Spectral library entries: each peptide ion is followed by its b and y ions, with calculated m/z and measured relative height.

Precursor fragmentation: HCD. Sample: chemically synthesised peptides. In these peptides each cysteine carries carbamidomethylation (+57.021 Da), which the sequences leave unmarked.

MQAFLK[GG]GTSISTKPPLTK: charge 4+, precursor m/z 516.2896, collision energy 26
147.113 / 6 "y1", 248.160 / 3 "y2", 260.106 / 20 "b2", 278.179 / 4 "y5²⁺", 331.143 / 11 "b3", 417.221 / 5 "b6²⁺", 436.266 / 4 "y8²⁺", 478.212 / 11 "b4",
491.287 / 29 "y13³⁺", 492.808 / 5 "y9²⁺", 528.982 / 13 "y14³⁺", 536.324 / 11 "y10²⁺", 555.350 / 19 "y5", 578.005 / 11 "y15³⁺", 586.848 / 12 "y11²⁺", 591.296 / 15 "b5",
601.684 / 37 "y16³⁺", 615.359 / 100 "y12²⁺", 644.370 / 11 "y17³⁺", 683.445 / 2 "y6", 736.428 / 15 "y13²⁺", 784.493 / 4 "y7", 792.970 / 7 "y14²⁺", 833.434 / 1 "b6",
866.504 / 2 "y15²⁺", 871.525 / 8 "y8", 984.609 / 2 "y9"

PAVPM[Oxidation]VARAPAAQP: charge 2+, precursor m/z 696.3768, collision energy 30
169.097 / 100 "b2", 268.166 / 54 "b3", 315.166 / 2 "y3", 483.256 / 2 "y5", 512.254 / 2 "b5", 539.297 / 2 "b11²⁺", 554.293 / 15 "y6", 562.798 / 66 "y11²⁺",
612.332 / 6 "y12²⁺", 710.394 / 4 "y7", 781.432 / 10 "y8", 880.500 / 8 "y9", 909.497 / 6 "b9", 1027.535 / 3 "y10", 1077.587 / 6 "b11", 1124.588 / 83 "y11",
1223.656 / 3 "y12"

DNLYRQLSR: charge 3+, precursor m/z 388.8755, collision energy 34
175.119 / 55 "y1", 230.077 / 26 "b2", 262.151 / 29 "y2", 330.201 / 54 "y5²⁺", 375.235 / 17 "y3", 411.733 / 100 "y6²⁺", 468.275 / 90 "y7²⁺", 503.294 / 20 "y4",
525.296 / 17 "y8²⁺"

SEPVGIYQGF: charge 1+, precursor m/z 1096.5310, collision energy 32
166.086 / 29 "y1", 217.082 / 35 "b2", 223.108 / 8 "y2", 314.135 / 42 "b3", 351.166 / 38 "y3", 413.203 / 12 "b4", 470.225 / 100 "b5", 514.230 / 38 "y4",
583.309 / 56 "b6", 684.335 / 6 "y6", 746.372 / 17 "b7", 783.404 / 2 "y7", 874.430 / 6 "b8", 880.456 / 71 "y8", 931.452 / 4 "b9"

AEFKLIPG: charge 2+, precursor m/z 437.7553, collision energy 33
173.092 / 100 "y2", 201.087 / 12 "b2", 286.176 / 2 "y3", 348.155 / 4 "b3", 476.250 / 5 "b4", 589.334 / 21 "b5", 674.424 / 3 "y6", 702.419 / 7 "b6"

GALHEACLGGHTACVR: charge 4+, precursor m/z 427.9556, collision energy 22
129.066 / 8 "b2", 290.148 / 5 "b6²⁺", 324.168 / 6 "y9³⁺", 370.163 / 17 "b7²⁺", 372.185 / 9 "y6²⁺", 377.511 / 4 "y10³⁺", 379.209 / 3 "b4", 400.695 / 6 "y7²⁺",
401.190 / 1 "y11³⁺", 426.705 / 2 "b8²⁺", 429.206 / 100 "y8²⁺", 434.218 / 4 "y3", 485.748 / 72 "y9²⁺", 489.891 / 15 "y13³⁺", 505.255 / 6 "y4", 508.251 / 5 "b5",
527.586 / 79 "y14³⁺", 551.265 / 4 "y15³⁺", 565.763 / 15 "y10²⁺", 579.289 / 14 "b6", 601.282 / 5 "y11²⁺", 606.303 / 13 "y5", 665.803 / 12 "y12²⁺", 739.319 / 23 "b7"

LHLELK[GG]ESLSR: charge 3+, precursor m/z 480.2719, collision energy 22
175.119 / 3 "y1", 251.150 / 35 "b2", 262.151 / 17 "y2", 296.158 / 1 "y5²⁺", 364.234 / 9 "b3", 375.235 / 21 "y3", 417.227 / 26 "y6²⁺", 424.753 / 62 "b6²⁺",
462.267 / 88 "y4", 473.769 / 20 "y7²⁺", 489.274 / 40 "b7²⁺", 493.277 / 20 "b4", 532.790 / 14 "b8²⁺", 538.291 / 5 "y8²⁺", 589.332 / 6 "b9²⁺", 591.310 / 100 "y5",
594.833 / 57 "y9²⁺", 606.361 / 36 "b5", 632.848 / 2 "b10²⁺", 663.362 / 21 "y10²⁺", 833.448 / 4 "y6", 848.499 / 3 "b6", 946.532 / 1 "y7"

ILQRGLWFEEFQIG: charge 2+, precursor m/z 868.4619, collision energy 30
159.095 / 17 "immonium W", 189.123 / 27 "y2", 227.175 / 14 "b2", 317.182 / 15 "y3", 355.234 / 3 "b3", 434.264 / 6 "b7²⁺", 464.250 / 4 "y4", 507.798 / 10 "b8²⁺",
511.335 / 17 "b4", 568.357 / 9 "b5", 572.319 / 32 "b9²⁺", 636.840 / 58 "b10²⁺", 681.441 / 51 "b6", 710.375 / 11 "b11²⁺", 774.404 / 8 "b12²⁺", 830.946 / 7 "b13²⁺",
867.520 / 79 "b7", 1014.588 / 49 "b8", 1143.631 / 56 "b9", 1272.674 / 100 "b10", 1419.742 / 40 "b11", 1547.801 / 27 "b12"

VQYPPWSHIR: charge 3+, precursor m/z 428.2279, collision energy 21
175.119 / 2 "y1", 228.134 / 46 "b2", 391.198 / 7 "b3", 398.217 / 19 "y6²⁺", 425.262 / 2 "y3", 446.743 / 100 "y7²⁺", 512.294 / 6 "y4", 528.275 / 97 "y8²⁺",
592.304 / 5 "y9²⁺", 698.373 / 3 "y5", 795.426 / 38 "y6", 892.479 / 5 "y7"

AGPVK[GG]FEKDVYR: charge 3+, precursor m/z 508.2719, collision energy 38
129.066 / 21 "b2", 175.119 / 28 "y1", 226.119 / 8 "b3", 325.187 / 2 "b4", 338.182 / 24 "y2", 340.690 / 10 "y5²⁺", 405.211 / 4 "y6²⁺", 437.251 / 64 "y3",
478.745 / 11 "y7²⁺", 552.278 / 88 "y4", 567.325 / 2 "b5", 599.814 / 87 "y8²⁺", 649.349 / 45 "y9²⁺", 680.373 / 45 "y5", 697.875 / 31 "y10²⁺", 726.386 / 15 "y11²⁺",
809.415 / 52 "y6", 843.436 / 3 "b7", 956.484 / 100 "y7", 1198.621 / 23 "y8", 1297.690 / 7 "y9"

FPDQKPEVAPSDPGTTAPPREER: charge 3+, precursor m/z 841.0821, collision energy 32
175.119 / 6 "y1", 245.128 / 3 "b2", 304.162 / 9 "y2", 360.155 / 4 "b3", 392.209 / 2 "y6²⁺", 427.728 / 1 "y7²⁺", 488.214 / 7 "b4", 605.812 / 100 "y11²⁺",
616.309 / 17 "b5", 755.368 / 7 "y14²⁺", 783.411 / 3 "y6", 790.887 / 5 "y15²⁺", 840.421 / 5 "y16²⁺", 842.404 / 1 "b7", 904.942 / 2 "y17²⁺", 941.473 / 4 "b8",
953.469 / 43 "y18²⁺", 1012.510 / 3 "b9", 1017.516 / 3 "y19²⁺", 1081.545 / 2 "y20²⁺", 1109.563 / 1 "b10", 1139.059 / 2 "y21²⁺", 1210.617 / 13 "y11", 1311.622 / 6 "b12"

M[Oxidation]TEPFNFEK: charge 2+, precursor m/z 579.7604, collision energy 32
147.113 / 10 "y1", 249.090 / 47 "b2", 276.155 / 7 "y2", 378.133 / 13 "b3", 391.198 / 28 "y6²⁺", 423.224 / 12 "y3", 506.243 / 7 "y8²⁺", 537.267 / 16 "y4",
684.335 / 14 "y5", 781.388 / 100 "y6", 910.430 / 14 "y7", 1011.478 / 7 "y8"